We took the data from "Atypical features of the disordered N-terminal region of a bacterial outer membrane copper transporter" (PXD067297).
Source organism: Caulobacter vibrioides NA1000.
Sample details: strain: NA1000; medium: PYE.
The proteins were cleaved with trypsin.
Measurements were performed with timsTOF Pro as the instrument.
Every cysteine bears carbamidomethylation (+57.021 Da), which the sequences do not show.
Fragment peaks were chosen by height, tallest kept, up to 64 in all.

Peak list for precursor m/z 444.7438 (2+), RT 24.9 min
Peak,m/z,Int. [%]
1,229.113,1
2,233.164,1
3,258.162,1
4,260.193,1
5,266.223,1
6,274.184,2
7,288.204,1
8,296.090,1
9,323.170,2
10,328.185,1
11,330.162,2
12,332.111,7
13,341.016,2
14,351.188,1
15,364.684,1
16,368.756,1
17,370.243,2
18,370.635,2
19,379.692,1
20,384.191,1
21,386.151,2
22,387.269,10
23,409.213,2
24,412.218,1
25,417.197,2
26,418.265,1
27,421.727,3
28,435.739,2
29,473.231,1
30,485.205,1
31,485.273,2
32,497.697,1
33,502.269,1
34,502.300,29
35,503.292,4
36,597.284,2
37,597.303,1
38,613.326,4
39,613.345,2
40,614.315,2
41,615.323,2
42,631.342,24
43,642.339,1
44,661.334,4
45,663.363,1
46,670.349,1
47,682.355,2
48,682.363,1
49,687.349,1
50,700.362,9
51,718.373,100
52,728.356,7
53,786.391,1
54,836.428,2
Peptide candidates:
1. GLSEDIVR [99%]
Molecular formula: C37H65N11O14 | Theoretical neutral mass: 887.4712 Da | Mass error: +2.0 ppm | Bonds covered: 5 of 7 | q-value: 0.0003 | Protein: ABC transporter-associated protein SufB (sufB, A0A0H3C9H3) | Protein's organism: Caulobacter vibrioides | Measured neutral mass: 887.473 Da
What each peak is:
| m/z | ion |
|---|---|
| 274.184 | y2 |
| 387.269 | y3 |
| 502.300 | y4 |
| 631.342 | y5 |
| 718.373 | y6 |
| 370.243 | y3-NH3 |
| 485.273 | y4-NH3 |
| 613.326 | y5-H2O |
| 614.315 | y5-NH3 |
| 700.362 | y6-H2O |
| 597.284 | b6-H2O |
| 435.739 | precursor-H2O++ |
| 328.185 | internal DIV |
| 332.111 | internal SED |